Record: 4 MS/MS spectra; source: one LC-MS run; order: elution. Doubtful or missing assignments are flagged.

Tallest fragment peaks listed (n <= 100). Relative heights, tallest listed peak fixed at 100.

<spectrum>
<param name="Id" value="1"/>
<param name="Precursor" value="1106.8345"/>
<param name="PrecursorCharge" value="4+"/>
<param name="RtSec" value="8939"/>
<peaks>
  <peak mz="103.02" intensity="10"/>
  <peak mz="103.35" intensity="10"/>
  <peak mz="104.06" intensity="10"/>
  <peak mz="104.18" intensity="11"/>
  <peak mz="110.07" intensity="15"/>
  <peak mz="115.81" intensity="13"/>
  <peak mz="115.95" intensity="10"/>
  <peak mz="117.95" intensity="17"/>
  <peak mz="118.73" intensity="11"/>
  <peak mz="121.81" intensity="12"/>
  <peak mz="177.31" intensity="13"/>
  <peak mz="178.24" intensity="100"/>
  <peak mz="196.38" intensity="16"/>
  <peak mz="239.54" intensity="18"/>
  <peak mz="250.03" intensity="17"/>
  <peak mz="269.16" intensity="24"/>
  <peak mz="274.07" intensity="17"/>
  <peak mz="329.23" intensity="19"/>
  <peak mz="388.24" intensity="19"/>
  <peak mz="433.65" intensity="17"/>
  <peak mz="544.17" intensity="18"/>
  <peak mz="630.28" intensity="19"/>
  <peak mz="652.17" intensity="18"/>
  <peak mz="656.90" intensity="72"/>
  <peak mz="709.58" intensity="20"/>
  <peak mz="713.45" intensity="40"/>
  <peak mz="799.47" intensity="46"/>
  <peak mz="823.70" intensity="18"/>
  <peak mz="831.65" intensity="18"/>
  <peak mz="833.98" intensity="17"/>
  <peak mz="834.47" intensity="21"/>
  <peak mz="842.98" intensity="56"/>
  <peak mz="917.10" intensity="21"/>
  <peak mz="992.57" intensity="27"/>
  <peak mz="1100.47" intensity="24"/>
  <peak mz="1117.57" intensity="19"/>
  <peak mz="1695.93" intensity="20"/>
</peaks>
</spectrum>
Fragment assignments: y2 +HL 269.16, y9 1100.47, b8²⁺ 656.90, b9²⁺ +L 713.45, b11²⁺ +GD 799.47, b12²⁺ +S 842.98, b14²⁺ +WI 992.57, b12-H2O²⁺ 833.98, b12-NH3²⁺ 834.47, Imm-H 110.07
Potential peptides: {"[+229.1629]-K[+229.1629]VVNLNGELGDSWIVPLDNLTK[+229.1629]DDLDEEEDTHL selected as M+1": "60%"}
Neutral mass: 4423.309 Da (M+1 peak)

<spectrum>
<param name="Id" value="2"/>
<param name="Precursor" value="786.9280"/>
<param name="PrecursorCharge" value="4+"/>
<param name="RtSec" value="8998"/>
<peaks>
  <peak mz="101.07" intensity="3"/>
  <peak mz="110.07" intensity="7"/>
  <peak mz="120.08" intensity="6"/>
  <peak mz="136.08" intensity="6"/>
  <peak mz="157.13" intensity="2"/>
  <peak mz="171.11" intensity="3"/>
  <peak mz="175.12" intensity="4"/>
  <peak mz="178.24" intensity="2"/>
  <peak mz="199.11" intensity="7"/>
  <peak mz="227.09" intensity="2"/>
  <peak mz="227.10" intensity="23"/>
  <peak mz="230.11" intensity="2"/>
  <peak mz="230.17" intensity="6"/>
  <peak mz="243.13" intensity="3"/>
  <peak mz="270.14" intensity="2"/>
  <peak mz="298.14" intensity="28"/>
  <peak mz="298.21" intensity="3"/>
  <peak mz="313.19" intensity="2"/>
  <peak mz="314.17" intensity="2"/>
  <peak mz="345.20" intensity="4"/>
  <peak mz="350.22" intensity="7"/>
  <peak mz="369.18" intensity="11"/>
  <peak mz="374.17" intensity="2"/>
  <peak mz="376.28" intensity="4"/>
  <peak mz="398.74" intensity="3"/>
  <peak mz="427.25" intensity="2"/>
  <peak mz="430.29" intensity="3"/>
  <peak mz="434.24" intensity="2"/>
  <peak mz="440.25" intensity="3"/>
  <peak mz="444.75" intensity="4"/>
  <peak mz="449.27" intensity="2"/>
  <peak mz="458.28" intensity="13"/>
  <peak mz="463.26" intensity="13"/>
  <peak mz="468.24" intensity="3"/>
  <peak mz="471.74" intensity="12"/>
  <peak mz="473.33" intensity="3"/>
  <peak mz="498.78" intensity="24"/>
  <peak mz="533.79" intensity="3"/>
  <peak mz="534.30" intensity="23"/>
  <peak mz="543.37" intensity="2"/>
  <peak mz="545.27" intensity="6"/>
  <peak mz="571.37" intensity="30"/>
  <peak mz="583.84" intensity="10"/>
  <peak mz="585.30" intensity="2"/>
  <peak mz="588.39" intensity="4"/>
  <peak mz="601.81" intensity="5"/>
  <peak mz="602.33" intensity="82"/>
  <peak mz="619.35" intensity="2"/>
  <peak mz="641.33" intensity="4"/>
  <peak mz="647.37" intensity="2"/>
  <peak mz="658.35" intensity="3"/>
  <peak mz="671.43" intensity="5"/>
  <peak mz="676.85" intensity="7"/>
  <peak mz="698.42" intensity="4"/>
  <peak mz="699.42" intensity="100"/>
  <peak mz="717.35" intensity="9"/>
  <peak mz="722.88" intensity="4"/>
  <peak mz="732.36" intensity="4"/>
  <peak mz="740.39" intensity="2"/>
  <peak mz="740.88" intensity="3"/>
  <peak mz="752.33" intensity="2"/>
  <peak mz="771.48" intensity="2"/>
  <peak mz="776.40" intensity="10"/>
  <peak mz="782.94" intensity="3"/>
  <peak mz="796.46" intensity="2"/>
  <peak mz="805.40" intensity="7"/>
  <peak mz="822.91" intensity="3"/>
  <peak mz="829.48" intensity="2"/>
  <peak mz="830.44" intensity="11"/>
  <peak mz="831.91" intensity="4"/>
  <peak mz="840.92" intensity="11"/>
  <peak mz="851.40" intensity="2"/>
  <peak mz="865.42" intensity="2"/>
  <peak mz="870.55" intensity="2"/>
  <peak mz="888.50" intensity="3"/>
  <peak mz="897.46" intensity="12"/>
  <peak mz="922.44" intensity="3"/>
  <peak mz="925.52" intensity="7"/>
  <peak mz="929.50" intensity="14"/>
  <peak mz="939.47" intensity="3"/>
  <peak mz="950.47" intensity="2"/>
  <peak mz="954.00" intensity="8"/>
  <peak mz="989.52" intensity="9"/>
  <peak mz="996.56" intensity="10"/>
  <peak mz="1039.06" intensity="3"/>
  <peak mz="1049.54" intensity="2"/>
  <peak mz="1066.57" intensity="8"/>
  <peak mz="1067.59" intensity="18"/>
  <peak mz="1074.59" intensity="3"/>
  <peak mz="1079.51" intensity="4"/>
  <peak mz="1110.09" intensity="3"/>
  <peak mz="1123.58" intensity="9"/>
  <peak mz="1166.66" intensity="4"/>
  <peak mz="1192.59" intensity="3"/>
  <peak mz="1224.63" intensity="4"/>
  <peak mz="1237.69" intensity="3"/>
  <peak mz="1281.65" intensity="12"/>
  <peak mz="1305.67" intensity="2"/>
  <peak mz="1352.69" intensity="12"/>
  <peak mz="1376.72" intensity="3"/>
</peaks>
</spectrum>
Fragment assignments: y1 +R 175.12, y4 +TSA 434.24, y6 +PA 602.33, y7 +D 717.35, y8 +I 830.44, y9 +V 929.50, y10 +H 1066.57, y10²⁺ 533.79, y11 +G 1123.58, y12 +T 1224.63, y13 +G 1281.65, y13²⁺ 641.33, y14 +A 1352.69, y14²⁺ 676.85, y15²⁺ +Q 740.88, y16²⁺ +A 776.40, y17²⁺ +E 840.92, y18²⁺ +L 897.46, y19²⁺ +L 954.00, y20²⁺ +A 989.52, y21²⁺ +V 1039.06, y23²⁺ +AA 1110.09, b1 +[+229.1629]-D 345.20, b2 +L 458.28, b3 +L 571.37, b4 +Q 699.42, b6 +PE 925.52, b7 +A 996.56, b8 +A 1067.59, b9 +V 1166.66, b10 +A 1237.69, y6-NH3 585.30, y10-NH3 1049.54, y15-NH3²⁺ 732.36, y17-H2O²⁺ 831.91, a2 430.29, a3 543.37, a4 671.43, internal AV 171.11, internal PE-CO 199.11, internal PE 227.10, internal AGT 230.11, internal LE 243.13, internal PAT 270.14, internal PEA 298.14, internal ALL 298.21, internal AAVA 313.19, internal LEA 314.17, internal HVI 350.22, internal PEAA 369.18, internal ALLE 427.25, internal LQPE 468.24, Imm-Q 101.07, Imm-H 110.07, intact tag 230.17
Potential peptides: {"[+229.1629]-DLLQPEAAVALLEAQAGTGHVIDPATSAR selected as M+1": "99%"}
Species: Felis catus; Neutral mass: 3143.683 Da (M+1 peak); Order not shown by the fragments: P5-E6, P24-A25, T26-A28

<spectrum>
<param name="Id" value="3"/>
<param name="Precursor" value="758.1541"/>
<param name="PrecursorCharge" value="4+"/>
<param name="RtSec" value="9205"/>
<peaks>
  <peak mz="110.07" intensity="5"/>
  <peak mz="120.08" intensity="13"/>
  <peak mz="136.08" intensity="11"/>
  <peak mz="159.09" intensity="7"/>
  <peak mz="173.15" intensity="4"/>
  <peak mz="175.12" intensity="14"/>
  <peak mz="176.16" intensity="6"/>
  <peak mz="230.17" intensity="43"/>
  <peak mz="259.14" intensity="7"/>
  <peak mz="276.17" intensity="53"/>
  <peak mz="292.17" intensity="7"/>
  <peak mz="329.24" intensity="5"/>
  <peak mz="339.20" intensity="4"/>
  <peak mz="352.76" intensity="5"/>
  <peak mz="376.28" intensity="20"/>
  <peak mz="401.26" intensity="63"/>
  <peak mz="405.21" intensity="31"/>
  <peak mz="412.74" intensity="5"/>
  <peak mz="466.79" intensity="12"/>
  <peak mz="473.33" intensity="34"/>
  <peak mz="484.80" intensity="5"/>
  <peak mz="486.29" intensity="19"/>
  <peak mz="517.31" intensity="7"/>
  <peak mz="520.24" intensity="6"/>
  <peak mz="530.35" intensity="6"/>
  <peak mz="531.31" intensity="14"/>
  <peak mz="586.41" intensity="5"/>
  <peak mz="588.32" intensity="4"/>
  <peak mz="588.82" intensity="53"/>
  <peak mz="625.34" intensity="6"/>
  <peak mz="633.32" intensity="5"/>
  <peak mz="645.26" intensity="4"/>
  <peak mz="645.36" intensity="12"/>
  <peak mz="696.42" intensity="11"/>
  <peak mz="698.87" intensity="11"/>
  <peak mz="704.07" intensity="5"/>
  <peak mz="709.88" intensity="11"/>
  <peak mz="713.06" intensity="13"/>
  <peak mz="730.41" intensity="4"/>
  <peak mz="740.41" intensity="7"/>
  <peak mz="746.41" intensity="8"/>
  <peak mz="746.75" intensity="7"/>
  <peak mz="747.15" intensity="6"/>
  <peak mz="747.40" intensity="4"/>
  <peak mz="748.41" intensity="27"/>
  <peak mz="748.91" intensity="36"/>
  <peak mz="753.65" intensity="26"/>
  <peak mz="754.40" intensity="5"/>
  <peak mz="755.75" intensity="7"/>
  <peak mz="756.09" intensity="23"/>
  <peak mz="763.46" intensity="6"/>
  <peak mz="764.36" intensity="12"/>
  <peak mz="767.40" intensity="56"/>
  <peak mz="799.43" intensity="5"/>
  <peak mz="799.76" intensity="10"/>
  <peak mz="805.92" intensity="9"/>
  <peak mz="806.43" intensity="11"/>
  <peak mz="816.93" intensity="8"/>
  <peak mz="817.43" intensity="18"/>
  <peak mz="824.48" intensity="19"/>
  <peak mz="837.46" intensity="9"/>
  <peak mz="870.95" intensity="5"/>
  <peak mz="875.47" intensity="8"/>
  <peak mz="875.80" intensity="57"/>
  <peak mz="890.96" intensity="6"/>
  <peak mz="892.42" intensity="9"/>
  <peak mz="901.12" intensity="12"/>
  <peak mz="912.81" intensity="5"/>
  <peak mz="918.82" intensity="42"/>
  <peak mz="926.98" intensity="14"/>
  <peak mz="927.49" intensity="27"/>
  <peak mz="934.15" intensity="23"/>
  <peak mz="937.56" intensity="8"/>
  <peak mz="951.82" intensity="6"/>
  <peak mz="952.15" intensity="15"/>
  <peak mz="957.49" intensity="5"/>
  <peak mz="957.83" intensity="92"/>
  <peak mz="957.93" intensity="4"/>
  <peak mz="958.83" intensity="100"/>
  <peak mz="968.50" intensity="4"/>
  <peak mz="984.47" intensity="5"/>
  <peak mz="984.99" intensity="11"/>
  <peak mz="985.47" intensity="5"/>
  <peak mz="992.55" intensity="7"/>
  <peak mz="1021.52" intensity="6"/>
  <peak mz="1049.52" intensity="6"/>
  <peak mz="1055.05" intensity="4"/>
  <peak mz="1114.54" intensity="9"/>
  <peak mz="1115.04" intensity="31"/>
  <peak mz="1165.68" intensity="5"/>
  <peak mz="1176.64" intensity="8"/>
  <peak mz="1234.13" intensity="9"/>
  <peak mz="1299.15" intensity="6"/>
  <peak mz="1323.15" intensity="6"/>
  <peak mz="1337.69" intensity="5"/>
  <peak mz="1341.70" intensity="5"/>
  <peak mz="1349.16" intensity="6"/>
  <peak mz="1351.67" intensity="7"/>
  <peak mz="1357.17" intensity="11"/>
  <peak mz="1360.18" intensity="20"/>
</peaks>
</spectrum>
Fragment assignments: y1 +R 175.12, y2 +T 276.17, y3 +E 405.21, y4 +D 520.24, y5 +L 633.32, y6 +M 764.36, y7 +Q 892.42, y8²⁺ +K[+229.1629] 625.34, y9²⁺ +F 698.87, y10²⁺ +V 748.41, y11²⁺ +D 805.92, y13²⁺ +LE 926.98, y16²⁺ +MED 1114.54, b1 +[+229.1629]-V 329.24, b3²⁺ +K[+229.1629]D 401.26, b4²⁺ +M 466.79, b5²⁺ +E 531.31, b6 +D 1176.64, b6²⁺ 588.82, b7²⁺ +L 645.36, b8²⁺ +E 709.88, b9²⁺ +D 767.40, b10²⁺ +V 816.93, b12³⁺ +FK[+229.1629] 713.06, b13³⁺ +Q 755.75, b14³⁺ +M 799.43, b16³⁺ +LD 875.47, y2-NH3 259.14, prec-NH3⁴⁺ 753.65, Imm-F 120.08, intact tag 230.17, y10²⁺+i 748.91, b13³⁺+i 756.09, b14³⁺+i 799.76, y11²⁺+i 806.43, b10²⁺+i 817.43, b16³⁺+i 875.80, y13²⁺+i 927.49, y16²⁺+i 1115.04
Potential peptides: {"[+229.1629]-VK[+229.1629]DMEDLEDVFK[+229.1629]QMLDETR selected as M+1": "99%"}
Species: Felis catus; Neutral mass: 3028.587 Da (M+1 peak); Order not shown by the fragments: K2-D3

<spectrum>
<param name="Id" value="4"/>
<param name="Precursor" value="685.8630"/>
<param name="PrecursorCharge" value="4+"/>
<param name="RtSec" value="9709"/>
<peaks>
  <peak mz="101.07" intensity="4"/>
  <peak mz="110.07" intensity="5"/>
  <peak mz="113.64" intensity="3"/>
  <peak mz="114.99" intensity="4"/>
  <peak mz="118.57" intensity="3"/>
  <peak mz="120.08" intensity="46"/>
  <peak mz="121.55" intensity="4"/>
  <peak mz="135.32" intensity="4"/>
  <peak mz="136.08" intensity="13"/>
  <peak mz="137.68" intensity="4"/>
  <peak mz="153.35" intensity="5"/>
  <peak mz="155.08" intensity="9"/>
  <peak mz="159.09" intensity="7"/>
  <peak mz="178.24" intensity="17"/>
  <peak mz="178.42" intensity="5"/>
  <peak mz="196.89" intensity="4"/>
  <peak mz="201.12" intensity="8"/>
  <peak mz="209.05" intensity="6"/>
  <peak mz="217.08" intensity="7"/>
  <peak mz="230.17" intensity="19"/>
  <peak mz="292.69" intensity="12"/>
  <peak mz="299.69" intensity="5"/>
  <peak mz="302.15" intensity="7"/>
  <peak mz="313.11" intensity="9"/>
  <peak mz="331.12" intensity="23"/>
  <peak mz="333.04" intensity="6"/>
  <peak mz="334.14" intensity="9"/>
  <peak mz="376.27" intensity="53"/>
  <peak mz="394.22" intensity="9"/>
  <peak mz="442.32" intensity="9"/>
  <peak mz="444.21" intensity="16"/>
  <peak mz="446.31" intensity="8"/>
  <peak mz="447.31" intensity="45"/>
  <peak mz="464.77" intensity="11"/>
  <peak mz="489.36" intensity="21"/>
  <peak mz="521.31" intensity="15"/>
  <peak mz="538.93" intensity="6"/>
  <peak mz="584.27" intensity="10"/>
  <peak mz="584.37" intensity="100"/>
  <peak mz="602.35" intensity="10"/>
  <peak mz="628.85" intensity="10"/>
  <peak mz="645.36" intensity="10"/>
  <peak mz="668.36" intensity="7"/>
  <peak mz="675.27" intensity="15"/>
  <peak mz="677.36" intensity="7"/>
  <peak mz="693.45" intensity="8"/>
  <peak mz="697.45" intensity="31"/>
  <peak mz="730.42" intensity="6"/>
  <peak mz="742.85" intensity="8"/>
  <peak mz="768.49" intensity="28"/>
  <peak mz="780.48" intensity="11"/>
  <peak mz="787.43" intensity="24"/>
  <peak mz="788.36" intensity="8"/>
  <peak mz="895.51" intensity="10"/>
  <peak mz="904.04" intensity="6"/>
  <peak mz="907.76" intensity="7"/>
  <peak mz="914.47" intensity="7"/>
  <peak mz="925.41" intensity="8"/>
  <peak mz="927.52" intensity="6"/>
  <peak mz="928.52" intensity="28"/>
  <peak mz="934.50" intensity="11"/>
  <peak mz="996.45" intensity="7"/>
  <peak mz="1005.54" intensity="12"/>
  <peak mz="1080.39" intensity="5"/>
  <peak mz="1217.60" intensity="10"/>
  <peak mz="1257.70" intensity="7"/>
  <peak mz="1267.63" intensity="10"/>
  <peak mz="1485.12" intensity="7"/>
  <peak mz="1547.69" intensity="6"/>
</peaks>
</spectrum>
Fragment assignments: y1 +K[+229.1629] 376.27, y2 +L 489.36, y4 +GF 693.45, y5 +S 780.48, y6 +D 895.51, b2 +[+229.1629]-VL 442.32, b3 +C[+57.0215] 602.35, b4 +Q 730.42, b5 +G 787.43, b6 +F 934.50, b7 +A 1005.54, b9 +FD 1267.63, internal PGF 302.15, internal AFD 334.14, Imm-Q 101.07, Imm-F 120.08, Imm-Y 136.08, intact tag 230.17
Potential peptides: {"[+229.1629]-VLC[+57.0215]QGFAFDIPGFYDSGFLK[+229.1629] selected as M+1": "99%"}
Species: Felis catus; Neutral mass: 2739.423 Da (M+1 peak); Order not shown by the fragments: V1-L2, F8-D9, I10-Y14, G17-F18

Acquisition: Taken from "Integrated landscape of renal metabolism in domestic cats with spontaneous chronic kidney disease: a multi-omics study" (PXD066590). Sample: Felis catus. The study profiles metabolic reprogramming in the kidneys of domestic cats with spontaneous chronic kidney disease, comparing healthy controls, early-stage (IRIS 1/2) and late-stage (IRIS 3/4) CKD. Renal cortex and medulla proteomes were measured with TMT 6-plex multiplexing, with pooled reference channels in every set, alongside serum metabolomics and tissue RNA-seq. Recorded for this sample: material: kidney medulla. The protease used was trypsin. These spectra were measured on Orbitrap Fusion Lumos.